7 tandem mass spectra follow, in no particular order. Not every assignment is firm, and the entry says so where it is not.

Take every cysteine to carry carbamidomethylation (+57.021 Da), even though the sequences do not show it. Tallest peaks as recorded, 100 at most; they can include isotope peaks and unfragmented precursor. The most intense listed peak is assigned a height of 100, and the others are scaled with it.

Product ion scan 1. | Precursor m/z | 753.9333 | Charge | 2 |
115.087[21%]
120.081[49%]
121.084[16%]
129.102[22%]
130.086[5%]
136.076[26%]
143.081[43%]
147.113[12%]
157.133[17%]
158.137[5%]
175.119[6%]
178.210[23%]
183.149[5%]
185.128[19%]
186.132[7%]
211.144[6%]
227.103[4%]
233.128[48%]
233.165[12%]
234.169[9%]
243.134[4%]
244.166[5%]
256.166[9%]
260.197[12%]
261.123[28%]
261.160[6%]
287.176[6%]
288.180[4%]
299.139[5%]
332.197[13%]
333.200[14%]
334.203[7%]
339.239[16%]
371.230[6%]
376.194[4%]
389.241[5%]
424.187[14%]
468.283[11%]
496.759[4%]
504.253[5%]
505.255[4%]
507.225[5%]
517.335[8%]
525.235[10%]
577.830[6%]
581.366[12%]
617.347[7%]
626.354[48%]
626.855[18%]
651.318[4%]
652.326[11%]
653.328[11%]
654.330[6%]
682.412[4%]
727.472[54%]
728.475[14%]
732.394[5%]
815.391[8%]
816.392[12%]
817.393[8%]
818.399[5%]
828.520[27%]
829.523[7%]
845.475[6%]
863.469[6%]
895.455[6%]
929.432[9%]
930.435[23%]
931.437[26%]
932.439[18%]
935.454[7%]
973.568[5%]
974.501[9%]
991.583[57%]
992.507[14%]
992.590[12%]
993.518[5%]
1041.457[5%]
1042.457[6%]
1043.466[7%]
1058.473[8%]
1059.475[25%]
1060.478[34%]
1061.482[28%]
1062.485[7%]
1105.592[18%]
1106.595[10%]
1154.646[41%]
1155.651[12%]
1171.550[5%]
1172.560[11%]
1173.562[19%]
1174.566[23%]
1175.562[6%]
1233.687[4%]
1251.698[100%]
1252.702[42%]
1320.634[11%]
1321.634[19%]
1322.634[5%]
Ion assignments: 147.113 y1+ +K, 260.197 y2+ +I, 389.241 y3+ +E, 517.335 y4+ +K, 727.472 y6+ +PL, 828.520 y7+ +T, 991.583 y8+ +Y, 1154.646 y9+ +Y, 577.830 y9++, 1251.698 y10+ +P, 626.354 y10++, 129.102 y1-H2O+, 130.086 y1-NH3+, 371.230 y3-H2O+, 973.568 y8-H2O+, 1233.687 y10-H2O+, 617.347 y10-H2O++, 339.239 PLK internal, 424.187 PYY internal, 468.283 PLKE internal, 525.235 PYYT internal, 581.366 PLKEI internal, 136.076 imm(Y), 626.855 y10++ iso1, 728.475 y6+ iso1, 829.523 y7+ iso1, 992.590 y8+ iso1, 1155.651 y9+ iso1, 1252.702 y10+ iso1
Rank 1: (ac)-VIPYYTPLKEIK with an M+1 precursor (almost certain, 99%)
Intensity explained: 41%
Observed mass: 1505.852 Da (M+1 peak)

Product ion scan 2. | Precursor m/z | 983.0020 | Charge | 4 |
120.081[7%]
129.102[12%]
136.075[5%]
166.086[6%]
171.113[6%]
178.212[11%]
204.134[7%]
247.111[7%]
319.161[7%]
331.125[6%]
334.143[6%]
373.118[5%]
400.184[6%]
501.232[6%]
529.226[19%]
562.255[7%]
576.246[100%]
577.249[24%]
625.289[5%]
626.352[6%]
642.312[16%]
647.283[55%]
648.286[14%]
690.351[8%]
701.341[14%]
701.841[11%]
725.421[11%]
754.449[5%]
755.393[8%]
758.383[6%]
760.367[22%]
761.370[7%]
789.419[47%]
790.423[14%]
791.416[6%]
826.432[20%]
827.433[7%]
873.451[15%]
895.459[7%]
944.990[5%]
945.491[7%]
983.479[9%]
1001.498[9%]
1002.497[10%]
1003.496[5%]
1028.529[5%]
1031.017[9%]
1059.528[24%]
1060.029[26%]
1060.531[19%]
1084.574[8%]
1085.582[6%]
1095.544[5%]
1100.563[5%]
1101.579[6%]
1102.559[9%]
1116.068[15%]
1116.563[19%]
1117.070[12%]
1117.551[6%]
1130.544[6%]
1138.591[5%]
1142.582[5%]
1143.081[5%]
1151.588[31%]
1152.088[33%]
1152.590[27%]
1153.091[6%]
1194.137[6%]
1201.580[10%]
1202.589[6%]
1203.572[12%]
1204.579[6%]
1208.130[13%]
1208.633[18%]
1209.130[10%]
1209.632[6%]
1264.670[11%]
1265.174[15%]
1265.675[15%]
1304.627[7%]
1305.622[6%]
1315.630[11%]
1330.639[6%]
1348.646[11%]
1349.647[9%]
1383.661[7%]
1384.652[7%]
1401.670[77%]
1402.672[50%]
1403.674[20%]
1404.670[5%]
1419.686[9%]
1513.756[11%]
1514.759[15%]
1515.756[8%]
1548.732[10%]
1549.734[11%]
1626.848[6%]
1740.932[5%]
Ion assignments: 204.134 y2+ +GK, 319.161 y3+ +D, 576.246 y5+ +PC, 647.283 y6+ +A, 760.367 y7+ +L, 873.451 y8+ +L, 1002.497 y9+ +E, 1203.572 y11+ +SN, 1304.627 y12+ +T, 1401.670 y13+ +P, 701.341 y13++, 1514.759 y14+ +L, 247.111 b2+ +VM(ox), 334.143 b3+ +S, 562.255 b5+ +ID, 690.351 b6+ +K, 789.419 b7+ +V, 1001.498 b9+ +PD, 1130.544 b10+ +E, 1201.580 b11+ +A, 1348.646 b12+ +F, 1419.686 b13+ +A, 1548.732 b14+ +E, 895.459 b16++ +KI, 944.990 b17++ +V, 1031.017 b19++ +GD, 1059.528 b20++ +G, 1116.068 b21++ +I, 1151.588 b22++ +A, 1208.130 b23++ +I, 1264.670 b24++ +L, 129.102 y1-H2O+, 1383.661 y13-H2O+, 1384.652 y13-NH3+, 1513.756 y29-NH3++, 626.352 b6-CH4SO+, 725.421 b7-CH4SO+, 1330.639 b12-H2O+, 1142.582 b22-H2O++, 1102.559 a10+, 171.113 GI internal, 331.125 SNE internal, 373.118 PCD internal, 400.184 PTSN internal, 529.226 PTSNE internal, 642.312 PTSNEL internal, 120.081 imm(F), 577.249 y5+ iso1, 648.286 y6+ iso1, 701.841 y13++ iso1, 761.370 y7+ iso1, 790.423 b7+ iso1, 791.416 b7+ iso2, 945.491 b17++ iso1, 1003.496 y9+ iso1, 1060.029 b20++ iso1, 1060.531 b20++ iso2, 1116.563 b21++ iso1, 1117.070 b21++ iso2, 1143.081 b22-H2O++ iso1, 1152.088 b22++ iso1, 1152.590 b22++ iso2, 1153.091 b22++ iso3, 1202.589 b11+ iso1, 1204.579 y11+ iso1, 1208.633 b23++ iso1, 1209.130 b23++ iso2, 1209.632 b23++ iso3, 1265.174 b24++ iso1, 1265.675 b24++ iso2, 1305.622 y12+ iso1, 1349.647 b12+ iso1, 1402.672 y13+ iso1, 1403.674 y13+ iso2, 1404.670 y13+ iso3, 1515.756 y14+ iso1, 1549.734 b14+ iso1
Rank 1: VM(ox)SIDKVPDEAFAEKIVGDGIAILPTSNELLAPCDGK (almost certain, 99%)
Intensity explained: 87%
Observed mass: 3927.979 Da

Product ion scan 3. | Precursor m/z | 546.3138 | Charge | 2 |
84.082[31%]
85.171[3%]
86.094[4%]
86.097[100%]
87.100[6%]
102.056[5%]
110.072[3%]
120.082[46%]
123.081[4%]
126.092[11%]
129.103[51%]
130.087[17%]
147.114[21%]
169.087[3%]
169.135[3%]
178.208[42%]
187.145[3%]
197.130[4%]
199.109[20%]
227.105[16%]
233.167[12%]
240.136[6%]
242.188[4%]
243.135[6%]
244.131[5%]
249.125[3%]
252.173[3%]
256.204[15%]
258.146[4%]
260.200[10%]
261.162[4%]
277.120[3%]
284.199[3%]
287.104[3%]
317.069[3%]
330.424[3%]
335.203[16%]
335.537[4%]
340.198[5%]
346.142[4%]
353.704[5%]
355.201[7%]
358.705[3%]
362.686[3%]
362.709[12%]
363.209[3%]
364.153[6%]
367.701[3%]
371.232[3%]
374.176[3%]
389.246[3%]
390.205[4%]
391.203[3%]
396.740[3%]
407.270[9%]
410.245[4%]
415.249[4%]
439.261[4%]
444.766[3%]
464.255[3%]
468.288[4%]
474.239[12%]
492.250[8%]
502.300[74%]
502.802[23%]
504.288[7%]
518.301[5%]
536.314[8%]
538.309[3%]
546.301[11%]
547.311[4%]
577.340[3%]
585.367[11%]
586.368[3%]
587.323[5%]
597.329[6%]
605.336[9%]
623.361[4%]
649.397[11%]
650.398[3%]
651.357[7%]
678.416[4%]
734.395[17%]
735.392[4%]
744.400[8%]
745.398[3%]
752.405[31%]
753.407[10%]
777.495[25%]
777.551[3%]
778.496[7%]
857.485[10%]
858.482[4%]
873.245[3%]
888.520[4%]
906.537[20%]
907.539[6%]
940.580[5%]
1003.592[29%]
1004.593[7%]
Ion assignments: 147.114 y1+ +K, 260.200 y2+ +L, 407.270 y3+ +F, 536.314 y4+ +E, 649.397 y5+ +L, 258.146 b2+ +(ac)-SK, 355.201 b3+ +P, 129.103 y1-H2O+, 130.087 y1-NH3+, 242.188 y2-H2O+, 518.301 y4-H2O+, 240.136 b2-H2O+, 464.255 b8-NH3++, 102.056 a1+, 390.205 LEF internal, 84.082 imm(K-NH3), 86.097 imm(L/I), 120.082 imm(F), 87.100 imm(L/I) iso1, 650.398 y5+ iso1
Rank 1: (ac)-SKPSLEFLK with an M+1 precursor (almost certain, 99%)
Intensity explained: 35%
Observed mass: 1090.613 Da (M+1 peak)

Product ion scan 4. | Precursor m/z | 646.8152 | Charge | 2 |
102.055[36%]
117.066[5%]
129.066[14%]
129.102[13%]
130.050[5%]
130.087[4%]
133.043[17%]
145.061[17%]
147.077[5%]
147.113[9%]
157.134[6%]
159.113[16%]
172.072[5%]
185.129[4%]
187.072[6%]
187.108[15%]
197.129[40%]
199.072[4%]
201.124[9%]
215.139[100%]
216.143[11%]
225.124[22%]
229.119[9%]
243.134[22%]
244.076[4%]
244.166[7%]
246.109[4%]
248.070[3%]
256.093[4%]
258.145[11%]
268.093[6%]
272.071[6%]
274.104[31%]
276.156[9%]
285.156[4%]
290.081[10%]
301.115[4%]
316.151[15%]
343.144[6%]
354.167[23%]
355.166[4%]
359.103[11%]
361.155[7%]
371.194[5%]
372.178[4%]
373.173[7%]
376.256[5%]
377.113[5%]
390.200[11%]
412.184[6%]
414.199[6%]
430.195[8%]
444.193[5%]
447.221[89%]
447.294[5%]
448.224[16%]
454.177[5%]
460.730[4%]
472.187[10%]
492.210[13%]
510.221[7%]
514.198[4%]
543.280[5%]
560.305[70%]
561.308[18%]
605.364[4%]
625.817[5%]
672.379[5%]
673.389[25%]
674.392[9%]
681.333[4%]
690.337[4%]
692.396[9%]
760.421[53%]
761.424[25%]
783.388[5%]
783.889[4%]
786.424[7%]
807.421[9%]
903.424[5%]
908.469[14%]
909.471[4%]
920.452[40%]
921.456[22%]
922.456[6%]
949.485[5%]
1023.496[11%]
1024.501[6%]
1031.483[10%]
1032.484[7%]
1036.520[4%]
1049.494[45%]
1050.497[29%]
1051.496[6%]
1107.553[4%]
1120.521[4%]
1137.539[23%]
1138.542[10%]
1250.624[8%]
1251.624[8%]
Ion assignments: 147.113 y1+ +K, 276.156 y2+ +E, 390.200 y3+ +N, 447.221 y4+ +G, 560.305 y5+ +I, 673.389 y6+ +I, 760.421 y7+ +S, 920.452 y8+ +C, 460.730 y8++, 1049.494 y9+ +E, 243.134 b2+ +EI, 372.178 b3+ +E, 129.102 y1-H2O+, 130.087 y1-NH3+, 258.145 y2-H2O+, 373.173 y3-NH3+, 430.195 y4-NH3+, 543.280 y5-NH3+, 903.424 y8-NH3+, 1031.483 y9-H2O+, 225.124 b2-H2O+, 354.167 b3-H2O+, 514.198 b4-H2O+, 102.055 a1+, 215.139 a2+, 172.072 GN internal, 201.124 SI internal, 248.070 CS internal, 272.071 EC-H2O internal, 285.156 IGN internal, 290.081 EC internal, 301.115 GNE internal, 343.144 CSI-H2O internal, 359.103 ECS-H2O internal, 361.155 CSI internal, 377.113 ECS internal, 414.199 IGNE internal, 133.043 imm(C(cam)), 216.143 a2+ iso1, 355.166 b3-H2O+ iso1, 448.224 y4+ iso1, 561.308 y5+ iso1, 674.392 y6+ iso1, 761.424 y7+ iso1, 921.456 y8+ iso1, 922.456 y8+ iso2, 1032.484 y9-H2O+ iso1, 1050.497 y9+ iso1, 1051.496 y9+ iso2
Rank 1: EIECSIIGNEK with an M+1 precursor (almost certain, 99%)
Intensity explained: 67%
Observed mass: 1291.616 Da (M+1 peak)

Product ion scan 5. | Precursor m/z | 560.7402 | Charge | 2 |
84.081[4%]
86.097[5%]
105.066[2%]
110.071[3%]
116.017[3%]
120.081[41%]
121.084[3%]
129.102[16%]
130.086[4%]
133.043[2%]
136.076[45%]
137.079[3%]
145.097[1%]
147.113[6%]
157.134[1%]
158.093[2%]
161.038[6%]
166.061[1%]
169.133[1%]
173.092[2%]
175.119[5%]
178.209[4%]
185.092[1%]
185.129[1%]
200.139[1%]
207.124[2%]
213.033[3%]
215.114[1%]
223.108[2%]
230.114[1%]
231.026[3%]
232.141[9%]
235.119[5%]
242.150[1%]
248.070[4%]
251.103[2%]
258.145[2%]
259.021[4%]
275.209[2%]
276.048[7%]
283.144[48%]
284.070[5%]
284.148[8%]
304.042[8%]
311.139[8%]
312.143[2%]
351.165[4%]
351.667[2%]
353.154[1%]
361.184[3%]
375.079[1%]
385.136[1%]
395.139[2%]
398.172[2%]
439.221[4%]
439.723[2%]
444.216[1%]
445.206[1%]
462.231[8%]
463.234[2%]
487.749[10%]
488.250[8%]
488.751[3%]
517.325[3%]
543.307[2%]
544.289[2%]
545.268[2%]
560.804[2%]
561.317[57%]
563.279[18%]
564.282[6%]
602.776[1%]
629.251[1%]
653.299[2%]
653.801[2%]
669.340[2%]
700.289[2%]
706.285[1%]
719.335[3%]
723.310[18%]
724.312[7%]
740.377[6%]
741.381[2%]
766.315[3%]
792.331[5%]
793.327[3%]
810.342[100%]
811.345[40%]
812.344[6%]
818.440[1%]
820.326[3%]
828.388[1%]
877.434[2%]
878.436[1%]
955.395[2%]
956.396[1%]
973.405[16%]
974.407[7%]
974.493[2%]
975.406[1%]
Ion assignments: no assignments
Rank 1: unknown
Observed mass: 1119.466 Da

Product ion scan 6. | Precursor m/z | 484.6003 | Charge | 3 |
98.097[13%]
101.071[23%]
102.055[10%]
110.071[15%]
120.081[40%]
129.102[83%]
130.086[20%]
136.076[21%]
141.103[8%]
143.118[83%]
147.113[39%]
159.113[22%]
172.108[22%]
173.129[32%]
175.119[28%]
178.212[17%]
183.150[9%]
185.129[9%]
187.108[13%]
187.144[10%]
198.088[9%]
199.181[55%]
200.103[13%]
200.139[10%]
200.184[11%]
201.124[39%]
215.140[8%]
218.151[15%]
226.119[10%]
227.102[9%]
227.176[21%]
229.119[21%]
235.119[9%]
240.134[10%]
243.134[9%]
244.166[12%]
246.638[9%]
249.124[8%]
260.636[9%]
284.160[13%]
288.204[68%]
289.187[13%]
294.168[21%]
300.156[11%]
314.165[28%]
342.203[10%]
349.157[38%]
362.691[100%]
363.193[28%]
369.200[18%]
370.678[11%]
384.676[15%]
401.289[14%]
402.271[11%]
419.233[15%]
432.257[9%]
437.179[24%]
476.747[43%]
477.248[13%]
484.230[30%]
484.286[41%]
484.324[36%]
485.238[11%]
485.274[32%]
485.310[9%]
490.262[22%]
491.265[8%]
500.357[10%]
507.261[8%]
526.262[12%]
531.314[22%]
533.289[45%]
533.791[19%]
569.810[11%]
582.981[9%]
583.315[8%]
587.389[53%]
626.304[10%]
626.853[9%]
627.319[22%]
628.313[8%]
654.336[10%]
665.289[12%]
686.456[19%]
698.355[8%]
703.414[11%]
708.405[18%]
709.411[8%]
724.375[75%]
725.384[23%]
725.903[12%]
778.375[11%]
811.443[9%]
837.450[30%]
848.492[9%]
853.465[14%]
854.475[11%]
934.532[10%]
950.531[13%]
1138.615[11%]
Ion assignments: 175.119 y1+ +R, 288.204 y2+ +L, 837.450 y7+, 419.233 y7++, 950.531 y8+ +L, 533.289 y9++ +D, 129.102 b2++ +KK, 725.903 p++, 102.055 imm(E), 120.081 imm(F), 533.791 y9++ iso1
Rank 1: KKEDLN(deam)SIFSLR with an M+1 precursor (highly likely, 90%)
Intensity explained: 18%
Observed mass: 1450.779 Da (M+1 peak)

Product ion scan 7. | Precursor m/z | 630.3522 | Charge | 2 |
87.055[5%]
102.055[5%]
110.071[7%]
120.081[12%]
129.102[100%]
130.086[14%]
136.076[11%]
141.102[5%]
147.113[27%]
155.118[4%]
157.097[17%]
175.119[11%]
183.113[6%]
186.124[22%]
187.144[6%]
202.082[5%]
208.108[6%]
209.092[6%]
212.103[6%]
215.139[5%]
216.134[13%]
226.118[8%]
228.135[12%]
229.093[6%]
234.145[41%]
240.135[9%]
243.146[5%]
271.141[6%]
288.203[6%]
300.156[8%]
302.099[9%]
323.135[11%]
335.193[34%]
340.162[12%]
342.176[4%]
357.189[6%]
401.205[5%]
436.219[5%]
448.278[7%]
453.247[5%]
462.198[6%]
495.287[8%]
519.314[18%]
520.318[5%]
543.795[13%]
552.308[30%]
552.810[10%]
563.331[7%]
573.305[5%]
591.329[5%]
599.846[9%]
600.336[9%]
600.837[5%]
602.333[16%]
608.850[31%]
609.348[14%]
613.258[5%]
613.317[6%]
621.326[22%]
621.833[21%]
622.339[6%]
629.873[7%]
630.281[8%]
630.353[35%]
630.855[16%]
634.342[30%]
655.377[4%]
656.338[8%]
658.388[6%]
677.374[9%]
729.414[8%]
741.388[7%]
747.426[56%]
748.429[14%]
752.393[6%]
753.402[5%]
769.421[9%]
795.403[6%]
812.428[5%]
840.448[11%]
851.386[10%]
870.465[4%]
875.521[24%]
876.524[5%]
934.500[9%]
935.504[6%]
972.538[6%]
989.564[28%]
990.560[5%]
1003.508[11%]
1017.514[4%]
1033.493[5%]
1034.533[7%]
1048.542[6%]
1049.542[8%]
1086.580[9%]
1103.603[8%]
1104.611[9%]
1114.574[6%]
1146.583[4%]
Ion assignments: 147.113 y1+ +K, 234.145 y2+ +S, 335.193 y3+ +T, 448.278 y4+ +L, 519.314 y5+ +A, 634.342 y6+ +D, 747.426 y7+ +L, 875.521 y8+ +K, 989.564 y9+ +N, 495.287 y9++, 1103.603 y10+ +N, 552.308 y10++, 129.102 y1-H2O+, 130.086 y1-NH3+, 216.134 y2-H2O+, 729.414 y7-H2O+, 972.538 y9-NH3+, 1086.580 y10-NH3+, 543.795 y10-NH3++, 300.156 LDA internal, 357.189 NNK internal, 401.205 DALT internal, 87.055 imm(N), 520.318 y5+ iso1, 552.810 y10++ iso1, 748.429 y7+ iso1, 876.524 y8+ iso1, 990.560 y9+ iso1, 1104.611 y10+ iso1
Rank 1: (ac)-INNKLDALTSK with an M+1 precursor (more likely than not, 80%); or (ac)-IN(deam)NKLDALTSK (less likely, 10%)
Observed mass: 1258.690 Da (M+1 peak)

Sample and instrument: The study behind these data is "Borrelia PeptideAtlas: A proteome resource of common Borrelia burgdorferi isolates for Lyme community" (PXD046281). Species of origin: Borreliella burgdorferi.